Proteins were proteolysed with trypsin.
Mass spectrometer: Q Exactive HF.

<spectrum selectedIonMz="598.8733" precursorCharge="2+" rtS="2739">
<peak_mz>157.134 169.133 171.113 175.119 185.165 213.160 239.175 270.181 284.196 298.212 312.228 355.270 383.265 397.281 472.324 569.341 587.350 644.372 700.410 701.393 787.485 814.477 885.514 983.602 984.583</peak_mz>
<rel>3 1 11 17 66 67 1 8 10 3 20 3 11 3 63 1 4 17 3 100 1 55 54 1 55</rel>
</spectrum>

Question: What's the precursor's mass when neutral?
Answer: 1195.732 Da, where the mass equals 2 times (m/z − 1.00728).

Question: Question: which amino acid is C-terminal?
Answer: Residue: arginine (R).

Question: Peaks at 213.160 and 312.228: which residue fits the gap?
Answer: Between the peaks lies a gap of 99.068, matching valine (V), for which the residue mass is 99.068.

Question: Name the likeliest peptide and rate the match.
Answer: IVVALGGN[+0.9840]ALLR (0.99)

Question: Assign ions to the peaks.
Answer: 701.393 (y7); 213.160 (b2); 185.165 (a2); 472.324 (y4); 984.583 (y10); 814.477 (y8); 885.514 (y9); 312.228 (b3); 644.372 (y6); 175.119 (y1); 171.113 (internal VA); 383.265 (b4); 284.196 (internal VAL); 270.181 (internal VVA); 587.350 (y5); 355.270 (a4); 298.212 (internal ALL)